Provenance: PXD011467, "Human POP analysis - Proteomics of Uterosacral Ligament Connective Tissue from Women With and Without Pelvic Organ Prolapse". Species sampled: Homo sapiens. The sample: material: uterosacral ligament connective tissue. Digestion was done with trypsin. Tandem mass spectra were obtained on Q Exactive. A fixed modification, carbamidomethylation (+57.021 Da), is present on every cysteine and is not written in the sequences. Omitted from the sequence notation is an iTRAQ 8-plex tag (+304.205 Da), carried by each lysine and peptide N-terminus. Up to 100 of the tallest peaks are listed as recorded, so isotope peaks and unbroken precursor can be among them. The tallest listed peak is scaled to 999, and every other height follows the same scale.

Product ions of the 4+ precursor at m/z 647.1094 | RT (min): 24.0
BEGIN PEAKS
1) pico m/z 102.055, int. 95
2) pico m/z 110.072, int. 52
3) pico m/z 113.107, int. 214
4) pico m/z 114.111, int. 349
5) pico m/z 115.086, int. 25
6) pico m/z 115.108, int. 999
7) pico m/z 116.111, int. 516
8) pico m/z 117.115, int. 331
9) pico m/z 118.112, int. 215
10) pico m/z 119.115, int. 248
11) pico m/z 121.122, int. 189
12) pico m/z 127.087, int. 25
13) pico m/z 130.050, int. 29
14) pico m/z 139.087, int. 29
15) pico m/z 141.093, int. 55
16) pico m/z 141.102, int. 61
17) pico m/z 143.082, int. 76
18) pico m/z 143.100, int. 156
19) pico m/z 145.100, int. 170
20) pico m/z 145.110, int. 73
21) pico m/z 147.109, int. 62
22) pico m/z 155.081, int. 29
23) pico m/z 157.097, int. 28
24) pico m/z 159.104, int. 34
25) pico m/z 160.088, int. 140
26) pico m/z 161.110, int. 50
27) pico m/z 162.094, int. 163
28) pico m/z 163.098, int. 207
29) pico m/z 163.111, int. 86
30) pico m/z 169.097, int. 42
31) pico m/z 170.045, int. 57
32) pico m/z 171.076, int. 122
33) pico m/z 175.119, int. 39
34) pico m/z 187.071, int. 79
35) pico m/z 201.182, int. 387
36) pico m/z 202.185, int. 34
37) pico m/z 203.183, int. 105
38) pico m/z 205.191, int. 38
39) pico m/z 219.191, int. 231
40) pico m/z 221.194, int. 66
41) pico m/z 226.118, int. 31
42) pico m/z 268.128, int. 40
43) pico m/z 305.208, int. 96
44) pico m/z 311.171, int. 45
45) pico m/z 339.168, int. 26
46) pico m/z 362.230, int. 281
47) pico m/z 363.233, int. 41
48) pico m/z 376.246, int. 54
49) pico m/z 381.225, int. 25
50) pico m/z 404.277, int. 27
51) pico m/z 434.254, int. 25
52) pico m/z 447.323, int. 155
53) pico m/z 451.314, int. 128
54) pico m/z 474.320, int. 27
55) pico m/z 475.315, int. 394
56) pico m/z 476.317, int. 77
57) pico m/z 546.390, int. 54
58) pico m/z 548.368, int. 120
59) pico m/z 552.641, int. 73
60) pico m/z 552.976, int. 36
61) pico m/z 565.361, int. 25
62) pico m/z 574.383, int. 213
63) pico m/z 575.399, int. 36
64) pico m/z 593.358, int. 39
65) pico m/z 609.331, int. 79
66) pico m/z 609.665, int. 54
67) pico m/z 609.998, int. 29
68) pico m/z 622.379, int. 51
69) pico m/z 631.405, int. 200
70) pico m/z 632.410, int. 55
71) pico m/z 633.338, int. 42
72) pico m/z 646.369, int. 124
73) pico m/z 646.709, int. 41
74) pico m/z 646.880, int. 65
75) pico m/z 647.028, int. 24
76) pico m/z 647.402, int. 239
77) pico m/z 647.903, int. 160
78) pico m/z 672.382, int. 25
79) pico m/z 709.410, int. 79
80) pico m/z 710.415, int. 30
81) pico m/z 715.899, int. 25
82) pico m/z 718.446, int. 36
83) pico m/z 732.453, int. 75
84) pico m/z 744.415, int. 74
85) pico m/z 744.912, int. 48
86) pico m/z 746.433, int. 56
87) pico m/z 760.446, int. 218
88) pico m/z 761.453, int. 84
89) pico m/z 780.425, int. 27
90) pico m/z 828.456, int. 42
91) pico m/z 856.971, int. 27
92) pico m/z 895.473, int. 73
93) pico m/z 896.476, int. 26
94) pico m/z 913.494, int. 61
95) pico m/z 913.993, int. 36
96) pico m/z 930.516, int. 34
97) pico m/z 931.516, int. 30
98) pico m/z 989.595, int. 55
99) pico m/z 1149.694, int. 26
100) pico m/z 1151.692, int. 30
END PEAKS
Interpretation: no confident match